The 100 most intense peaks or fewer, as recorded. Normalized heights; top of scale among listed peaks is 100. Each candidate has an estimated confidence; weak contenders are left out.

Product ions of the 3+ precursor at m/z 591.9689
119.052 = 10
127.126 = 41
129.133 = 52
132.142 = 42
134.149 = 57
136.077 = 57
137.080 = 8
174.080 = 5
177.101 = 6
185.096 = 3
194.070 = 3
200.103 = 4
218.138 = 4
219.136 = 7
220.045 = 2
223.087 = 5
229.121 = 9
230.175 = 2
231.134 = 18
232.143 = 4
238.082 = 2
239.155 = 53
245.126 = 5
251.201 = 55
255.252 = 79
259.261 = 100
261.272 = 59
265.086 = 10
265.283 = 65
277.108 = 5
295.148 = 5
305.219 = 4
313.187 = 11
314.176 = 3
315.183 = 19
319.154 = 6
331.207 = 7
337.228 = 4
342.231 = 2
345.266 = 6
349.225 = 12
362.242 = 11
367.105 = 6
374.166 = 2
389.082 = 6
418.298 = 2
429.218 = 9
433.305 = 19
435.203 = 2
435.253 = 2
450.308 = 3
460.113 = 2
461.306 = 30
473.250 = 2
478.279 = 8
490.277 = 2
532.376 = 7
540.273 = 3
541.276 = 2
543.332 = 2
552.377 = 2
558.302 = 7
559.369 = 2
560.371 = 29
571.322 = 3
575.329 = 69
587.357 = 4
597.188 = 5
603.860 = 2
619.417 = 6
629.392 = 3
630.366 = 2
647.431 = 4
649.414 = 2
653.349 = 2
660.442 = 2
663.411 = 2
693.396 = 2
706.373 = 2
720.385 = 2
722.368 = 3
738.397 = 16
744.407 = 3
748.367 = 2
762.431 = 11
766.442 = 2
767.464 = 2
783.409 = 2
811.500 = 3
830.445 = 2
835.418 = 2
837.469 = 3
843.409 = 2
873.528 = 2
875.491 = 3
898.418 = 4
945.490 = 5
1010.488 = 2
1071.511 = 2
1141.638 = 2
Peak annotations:
232.143: y2
331.207: y3
478.279: y4
575.329: y5
738.397: y6
898.418: y7
362.242: b1
461.306: b2
560.371: b3
762.431: b5
558.302: y5-NH3
629.392: b4-H2O
744.407: b5-H2O
433.305: a2
532.376: a3
136.077: imm(Y)
127.126: reporter ion
129.133: reporter ion
132.142: reporter ion
134.149: reporter ion
137.080: imm(Y) iso1
Match: [TMTpro]-GVVSDNC[Carbamidomethyl]YPFVGR
Confidence in the match: 0.99
Theoretical neutral mass: 1772.8840 Da
Share of listed intensity explained: 41%
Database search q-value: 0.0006
From protein: Tubulointerstitial nephritis antigen-like (Tinagl1, G3H1W4)
Neutral mass: 1772.885 Da

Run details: Biological source: Cricetulus griseus. Recorded for this sample: run type: fraction series; strain: CHO-K1 GS; material: cells; extract: tryptic peptides, high pH reversed-phase fraction; fraction: fraction 2. Proteins were cut into peptides with trypsin. These spectra were measured on timsTOF Pro.